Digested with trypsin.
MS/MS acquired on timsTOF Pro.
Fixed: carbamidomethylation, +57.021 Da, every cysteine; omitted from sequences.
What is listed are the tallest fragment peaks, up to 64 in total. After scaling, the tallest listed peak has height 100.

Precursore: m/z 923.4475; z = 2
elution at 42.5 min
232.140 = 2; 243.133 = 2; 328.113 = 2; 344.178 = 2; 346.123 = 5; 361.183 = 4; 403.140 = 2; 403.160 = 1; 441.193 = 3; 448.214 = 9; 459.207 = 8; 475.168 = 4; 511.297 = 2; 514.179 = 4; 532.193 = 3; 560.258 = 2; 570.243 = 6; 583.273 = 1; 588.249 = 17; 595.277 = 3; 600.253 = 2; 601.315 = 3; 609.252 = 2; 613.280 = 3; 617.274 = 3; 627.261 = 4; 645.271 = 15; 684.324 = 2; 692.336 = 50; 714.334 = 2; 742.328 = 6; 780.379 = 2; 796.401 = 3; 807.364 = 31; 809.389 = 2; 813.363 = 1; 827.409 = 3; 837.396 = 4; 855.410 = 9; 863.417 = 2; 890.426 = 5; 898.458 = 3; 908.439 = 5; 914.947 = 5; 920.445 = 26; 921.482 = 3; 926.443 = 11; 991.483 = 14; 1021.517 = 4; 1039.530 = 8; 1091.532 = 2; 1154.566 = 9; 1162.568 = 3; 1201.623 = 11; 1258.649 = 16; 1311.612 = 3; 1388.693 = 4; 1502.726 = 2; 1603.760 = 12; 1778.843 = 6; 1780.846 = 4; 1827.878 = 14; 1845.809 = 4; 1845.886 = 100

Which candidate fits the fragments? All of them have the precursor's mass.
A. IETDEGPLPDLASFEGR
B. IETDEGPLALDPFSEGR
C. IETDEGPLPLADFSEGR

Option B: IETDEGPLALDPFSEGR. Matched b and y ions stand at 16 for A, 23 for B and 17 for C.

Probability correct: 99%
Explained peaks: 232.140 -> y2; 243.133 -> b2; 328.113 -> ETD-H2O internal; 344.178 -> b3; 346.123 -> ETD internal; 361.183 -> y3; 441.193 -> b4-H2O; 448.214 -> y4; 459.207 -> b4; 475.168 -> ETDE internal; 560.258 -> a5; 570.243 -> b5-H2O; 588.249 -> b5; 595.277 -> y5; 601.315 -> y11++; 617.274 -> a6; 627.261 -> b6-H2O; 645.271 -> b6; 692.336 -> y6; 714.334 -> a7; 742.328 -> b7; 807.364 -> y7; 827.409 -> a8; 837.396 -> b8-H2O; 855.410 -> b8; 908.439 -> b9-H2O; 920.445 -> y8; 926.443 -> b9; 991.483 -> y9; 1021.517 -> b10-H2O; 1039.530 -> b10; 1154.566 -> b11; 1201.623 -> y11; 1258.649 -> y12; 1502.726 -> y14; 1603.760 -> y15; 1845.886 -> prec